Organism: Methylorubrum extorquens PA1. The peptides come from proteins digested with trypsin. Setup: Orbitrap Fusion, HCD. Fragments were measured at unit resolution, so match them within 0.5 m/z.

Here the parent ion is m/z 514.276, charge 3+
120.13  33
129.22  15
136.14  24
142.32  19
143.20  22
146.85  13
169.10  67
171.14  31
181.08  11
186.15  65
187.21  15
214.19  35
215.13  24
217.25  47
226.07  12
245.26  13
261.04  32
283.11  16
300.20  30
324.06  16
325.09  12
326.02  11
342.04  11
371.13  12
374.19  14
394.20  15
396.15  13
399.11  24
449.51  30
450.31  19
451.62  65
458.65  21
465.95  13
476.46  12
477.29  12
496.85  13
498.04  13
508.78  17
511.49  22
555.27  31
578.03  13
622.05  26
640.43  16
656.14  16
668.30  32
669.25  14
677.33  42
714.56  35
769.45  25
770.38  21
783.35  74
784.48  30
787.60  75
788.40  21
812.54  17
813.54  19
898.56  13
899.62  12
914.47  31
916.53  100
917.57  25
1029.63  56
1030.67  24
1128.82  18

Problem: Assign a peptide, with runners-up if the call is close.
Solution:
1. LGQNVIEFEHLNK | very high, 99%

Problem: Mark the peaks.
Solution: Imm-F (120.13); a_2 (143.20); b_2 (171.14); y_2 (261.04); y_3 (374.19); y_6++ (394.20); b_8++ (451.62); y_7++ (458.65); y_4 (511.49); y_10++ (622.05); y_5 (640.43); y_12++ (714.56); y_6-H2O (769.45); y_6 (787.60); y_6 13C (788.40); y_7 (916.53); y_7 13C (917.57); y_8 (1029.63)